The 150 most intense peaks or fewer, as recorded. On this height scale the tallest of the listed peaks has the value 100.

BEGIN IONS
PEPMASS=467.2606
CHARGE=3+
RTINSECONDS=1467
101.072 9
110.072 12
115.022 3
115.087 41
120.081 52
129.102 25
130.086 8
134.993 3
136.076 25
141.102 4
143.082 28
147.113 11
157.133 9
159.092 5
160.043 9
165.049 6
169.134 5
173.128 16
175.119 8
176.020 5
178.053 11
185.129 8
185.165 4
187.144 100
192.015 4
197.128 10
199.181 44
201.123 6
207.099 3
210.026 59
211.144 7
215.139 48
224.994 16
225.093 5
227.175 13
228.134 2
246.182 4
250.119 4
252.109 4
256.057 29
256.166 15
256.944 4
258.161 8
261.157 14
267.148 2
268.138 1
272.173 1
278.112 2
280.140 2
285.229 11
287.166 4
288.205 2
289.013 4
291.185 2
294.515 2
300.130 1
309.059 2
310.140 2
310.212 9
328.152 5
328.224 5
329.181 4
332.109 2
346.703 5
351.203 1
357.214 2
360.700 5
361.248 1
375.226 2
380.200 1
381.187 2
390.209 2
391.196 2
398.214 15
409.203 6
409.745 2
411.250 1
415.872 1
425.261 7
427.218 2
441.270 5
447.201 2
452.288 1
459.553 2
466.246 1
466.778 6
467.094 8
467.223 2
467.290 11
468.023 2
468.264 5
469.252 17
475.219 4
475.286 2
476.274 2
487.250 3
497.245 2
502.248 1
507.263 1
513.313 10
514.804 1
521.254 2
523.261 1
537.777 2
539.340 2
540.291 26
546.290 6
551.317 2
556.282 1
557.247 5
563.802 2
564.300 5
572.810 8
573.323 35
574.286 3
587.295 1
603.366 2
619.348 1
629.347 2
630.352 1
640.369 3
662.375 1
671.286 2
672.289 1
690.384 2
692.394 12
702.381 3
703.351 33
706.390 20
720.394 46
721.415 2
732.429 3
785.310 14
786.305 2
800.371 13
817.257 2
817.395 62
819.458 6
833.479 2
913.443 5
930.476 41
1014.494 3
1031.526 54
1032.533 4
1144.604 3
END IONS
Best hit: AALLTLNYAAHNK
Posterior probability: 99%
PTMs: none | Molecular formula: C63H102N18O18 | Calculated monoisotopic mass: 1398.7619 Da | Share of listed intensity explained: 37% | Cleavages seen: 11 of 12 | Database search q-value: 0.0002 | Protein match: Cullinassociated and neddylation-dissociated 1, putative (ACA1_141950, L8HBC4) | Position in protein: 991-1003 | Organism: Acanthamoeba castellanii | Order not shown by the fragments: none
Explained peaks:
147.113	y(1)
261.157	y(2)
398.214	y(3)
469.252	y(4)
540.291	y(5)
703.351	y(6)
817.395	y(7)
409.203	y(7)²⁺
930.476	y(8)
1031.526	y(9)
1144.604	y(10)
572.810	y(10)²⁺
629.347	y(11)²⁺
143.082	b(2)
256.166	b(3)
129.102	y(1)-H2O
130.086	y(1)-NH3
381.187	y(3)-NH3
523.261	y(5)-NH3
800.371	y(7)-NH3
1014.494	y(9)-NH3
507.263	y(9)-H2O²⁺
563.802	y(10)-H2O²⁺
564.300	y(10)-NH3²⁺
452.288	b(5)-H2O
115.087	a(2)
280.140	int AAH
310.212	int LLT-H2O
328.224	int LLT
329.181	int TLN
391.196	int LNY
110.072	immonium H
136.076	immonium Y
1032.533	y(9) M+1

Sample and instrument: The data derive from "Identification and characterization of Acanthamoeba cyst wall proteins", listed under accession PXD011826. The sample comes from Acanthamoeba castellanii str. Neff. The sample: strain: Neff; material: purified mature cyst walls. Protease for the digest: trypsin.